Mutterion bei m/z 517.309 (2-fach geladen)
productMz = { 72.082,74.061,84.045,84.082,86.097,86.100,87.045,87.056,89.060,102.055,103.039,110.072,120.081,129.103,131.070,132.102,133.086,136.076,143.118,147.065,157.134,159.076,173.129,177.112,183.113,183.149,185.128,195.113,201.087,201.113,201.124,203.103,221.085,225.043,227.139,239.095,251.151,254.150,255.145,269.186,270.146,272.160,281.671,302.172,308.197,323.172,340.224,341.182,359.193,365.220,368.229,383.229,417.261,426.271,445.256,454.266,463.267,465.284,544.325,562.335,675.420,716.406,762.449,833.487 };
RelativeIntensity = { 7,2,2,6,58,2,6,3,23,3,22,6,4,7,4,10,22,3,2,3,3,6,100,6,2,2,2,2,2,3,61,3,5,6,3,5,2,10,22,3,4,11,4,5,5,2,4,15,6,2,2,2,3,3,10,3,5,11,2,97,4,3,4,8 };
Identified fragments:
255.145  y(2) +HV
368.229  y(3) +L
465.284  y(4) +P
562.335  y(5) +P
281.671  y(5)^2
675.420  y(6) +L
762.449  y(7) +S
833.487  y(8) +A
201.124  b(2) +SL
272.160  b(3) +A
359.193  b(4) +S
183.113  b(2)-H2O
254.150  b(3)-H2O
341.182  b(4)-H2O
454.266  b(5)-H2O
173.129  a(2)
157.134  LA-CO internal
159.076  AS internal
185.128  LA internal
195.113  PP internal
251.151  LH internal
308.197  LPP internal
445.256  PPLH internal
72.082  V immonium
86.097  L/I immonium
110.072  H immonium
Sequence: SLASLPPLHV
Estimated probability: 0.99
Mods: none
Chemical formula: C48H80N12O13
Matched intensity: 70%
Cleavages seen: 7 of 9
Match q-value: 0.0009
Order not fixed by the main ion series: S1-L2, H9-V10

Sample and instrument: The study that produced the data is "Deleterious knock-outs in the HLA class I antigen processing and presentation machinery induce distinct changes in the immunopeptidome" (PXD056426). Taxon: Homo sapiens. Experimental condition: strain: HAP1; material: cultured cells; extract: HLA class I immunopeptides (W6/32 immunoprecipitation). Digestion protocol: none (no protease). Which instrument and fragmentation? Q Exactive HF and HCD.